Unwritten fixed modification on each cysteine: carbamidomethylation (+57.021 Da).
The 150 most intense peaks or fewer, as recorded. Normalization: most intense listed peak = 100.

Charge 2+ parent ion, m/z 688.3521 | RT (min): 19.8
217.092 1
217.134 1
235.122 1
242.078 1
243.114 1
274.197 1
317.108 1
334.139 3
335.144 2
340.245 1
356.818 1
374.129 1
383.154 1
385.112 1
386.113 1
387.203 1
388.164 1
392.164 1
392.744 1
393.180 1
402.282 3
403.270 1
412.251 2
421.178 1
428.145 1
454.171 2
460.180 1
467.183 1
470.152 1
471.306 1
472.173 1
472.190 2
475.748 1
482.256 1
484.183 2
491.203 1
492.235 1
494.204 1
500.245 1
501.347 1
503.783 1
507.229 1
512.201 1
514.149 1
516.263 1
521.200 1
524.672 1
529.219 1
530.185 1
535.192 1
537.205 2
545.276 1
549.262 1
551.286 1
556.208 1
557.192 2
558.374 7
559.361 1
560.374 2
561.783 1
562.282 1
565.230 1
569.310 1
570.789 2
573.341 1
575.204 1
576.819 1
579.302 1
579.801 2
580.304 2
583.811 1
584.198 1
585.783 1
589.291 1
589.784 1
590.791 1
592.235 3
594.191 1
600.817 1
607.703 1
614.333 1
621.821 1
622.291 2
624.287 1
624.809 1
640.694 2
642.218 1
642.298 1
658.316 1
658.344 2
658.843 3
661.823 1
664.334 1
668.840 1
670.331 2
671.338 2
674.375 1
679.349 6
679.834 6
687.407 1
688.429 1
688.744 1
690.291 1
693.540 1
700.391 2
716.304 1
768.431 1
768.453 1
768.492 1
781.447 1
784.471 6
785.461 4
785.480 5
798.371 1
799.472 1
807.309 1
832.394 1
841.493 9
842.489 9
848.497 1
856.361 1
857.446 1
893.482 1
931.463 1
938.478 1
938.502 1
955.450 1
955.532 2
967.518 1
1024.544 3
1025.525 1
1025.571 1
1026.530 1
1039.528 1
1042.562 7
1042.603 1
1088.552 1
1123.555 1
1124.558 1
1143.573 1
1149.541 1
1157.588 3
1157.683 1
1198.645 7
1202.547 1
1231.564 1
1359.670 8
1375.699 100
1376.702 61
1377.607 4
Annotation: 402.282 is y3 +KVR | 501.347 is y4 +V | 558.374 is y5 +G | 784.471 is y7 +PE | 392.744 is y7^2 | 841.493 is y8 +G | 955.532 is y9 +N | 1042.562 is y10 +S | 1157.588 is y11 +D | 579.302 is y11^2 | 334.139 is b3 +AFD | 421.178 is b4 +S | 592.235 is b6 +NG | 412.251 is y8-H2O^2 | 938.502 is y9-NH3 | 1024.544 is y10-H2O | 1025.525 is y10-NH3 | 570.789 is y11-NH3^2 | 575.204 is b6-NH3 | 393.180 is a4 | 679.349 is precursor-H2O^2 | 679.834 is precursor-NH3^2 | 1375.699 is precursor | 317.108 is int DSN | 374.129 is int DSNG | 579.801 is y11^2+i | 580.304 is y11^2+2i | 785.480 is y7+i | 842.489 is y8+i | 1026.530 is y10-NH3+i | 1376.702 is precursor+i
Candidate: AFDSNGPEGVKVR, confident, 99%
Formula: C59H94N18O20 | Theoretical neutral mass: 1374.6892 Da | Mass error: +0.3 ppm | Share of listed intensity explained: 63% | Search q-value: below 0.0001 | Protein's organism: Caulobacter vibrioides

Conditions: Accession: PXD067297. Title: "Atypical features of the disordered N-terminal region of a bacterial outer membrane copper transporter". Species sampled: Caulobacter vibrioides NA1000. Experimental condition: strain: NA1000; medium: PYE. Enzyme: trypsin. Measured on timsTOF Pro.